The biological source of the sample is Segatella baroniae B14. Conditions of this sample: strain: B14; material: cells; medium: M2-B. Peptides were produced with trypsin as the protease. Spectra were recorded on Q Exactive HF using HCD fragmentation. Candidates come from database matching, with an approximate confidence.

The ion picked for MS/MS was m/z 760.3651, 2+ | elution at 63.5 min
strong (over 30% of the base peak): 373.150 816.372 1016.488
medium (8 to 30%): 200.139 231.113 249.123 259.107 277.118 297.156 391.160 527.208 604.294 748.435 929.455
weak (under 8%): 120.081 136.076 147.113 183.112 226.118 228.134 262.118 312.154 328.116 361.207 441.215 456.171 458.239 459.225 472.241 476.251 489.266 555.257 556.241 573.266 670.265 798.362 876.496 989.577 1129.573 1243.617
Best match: EFNISIPDDQAE[Methyl]K (very likely)
Mods: methylation on E12; Elemental formula: C66H102N16O25; Theoretical neutral mass: 1518.7202 Da; Error: -3.0 ppm; Intensity explained: 80%; Backbone bonds with an ion: 9 of 12; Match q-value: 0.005; Species: Segatella baroniae; Neutral mass: 1518.716 Da
Assigned peaks:
- 120.081: immonium F
- 147.113: y1
- 200.139: NI-CO internal
- 228.134: NI internal
- 249.123: a2
- 259.107: b2-H2O
- 262.118: FN internal
- 277.118: b2
- 328.116: PDD internal
- 361.207: y3
- 373.150: b3-H2O
- 391.160: b3
- 456.171: PDDQ internal
- 472.241: y4-NH3
- 489.266: y4
- 527.208: PDDQA internal
- 573.266: b5-H2O
- 604.294: y5
- 670.265: PDDQAE[Methyl] internal
- 798.362: y7-H2O
- 816.372: y7
- 929.455: y8
- 1016.488: y9
- 1129.573: y10
- 1243.617: y11